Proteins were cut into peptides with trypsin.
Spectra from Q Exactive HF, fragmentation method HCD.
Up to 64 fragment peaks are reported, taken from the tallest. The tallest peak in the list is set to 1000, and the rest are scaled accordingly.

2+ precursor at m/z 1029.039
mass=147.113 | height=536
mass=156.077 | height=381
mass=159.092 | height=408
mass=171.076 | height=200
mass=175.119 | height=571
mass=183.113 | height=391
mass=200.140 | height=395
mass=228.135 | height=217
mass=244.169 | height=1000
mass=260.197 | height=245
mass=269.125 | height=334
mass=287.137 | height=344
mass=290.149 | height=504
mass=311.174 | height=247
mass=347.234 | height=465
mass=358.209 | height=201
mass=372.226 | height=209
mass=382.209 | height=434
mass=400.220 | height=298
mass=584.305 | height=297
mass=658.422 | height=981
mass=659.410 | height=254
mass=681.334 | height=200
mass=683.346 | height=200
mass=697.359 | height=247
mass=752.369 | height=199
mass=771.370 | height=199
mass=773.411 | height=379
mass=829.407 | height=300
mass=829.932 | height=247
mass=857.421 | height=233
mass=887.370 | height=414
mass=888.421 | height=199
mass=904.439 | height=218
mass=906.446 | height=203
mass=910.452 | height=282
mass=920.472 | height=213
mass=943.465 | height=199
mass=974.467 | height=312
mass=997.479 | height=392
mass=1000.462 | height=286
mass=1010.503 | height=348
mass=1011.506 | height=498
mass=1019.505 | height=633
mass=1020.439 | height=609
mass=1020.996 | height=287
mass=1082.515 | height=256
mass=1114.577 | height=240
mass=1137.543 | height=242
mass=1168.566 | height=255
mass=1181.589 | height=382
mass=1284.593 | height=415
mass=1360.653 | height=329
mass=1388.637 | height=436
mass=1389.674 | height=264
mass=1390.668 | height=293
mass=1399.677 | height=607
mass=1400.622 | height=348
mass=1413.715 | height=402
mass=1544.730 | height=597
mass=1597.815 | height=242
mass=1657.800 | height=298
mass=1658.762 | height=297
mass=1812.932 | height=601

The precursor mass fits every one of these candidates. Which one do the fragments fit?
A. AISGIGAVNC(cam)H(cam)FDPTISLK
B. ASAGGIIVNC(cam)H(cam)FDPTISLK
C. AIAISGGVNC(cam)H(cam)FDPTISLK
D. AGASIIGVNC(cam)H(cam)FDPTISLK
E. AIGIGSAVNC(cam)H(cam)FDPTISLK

Option D. Matched b and y ions per candidate: 9 for A, 10 for B, 10 for C, 13 for D and 9 for E.

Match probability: 90%
Annotation: 147.113 is y1, 260.197 is y2, 269.125 is b4-H2O, 287.137 is b4, 347.234 is y3, 372.226 is a5, 382.209 is b5-H2O, 400.220 is b5, 658.422 is y6, 829.407 is y14++, 920.472 is y16-H2O++, 943.465 is b10, 1114.577 is y9, 1137.543 is b11, 1284.593 is b12, 1388.637 is y11, 1544.730 is y13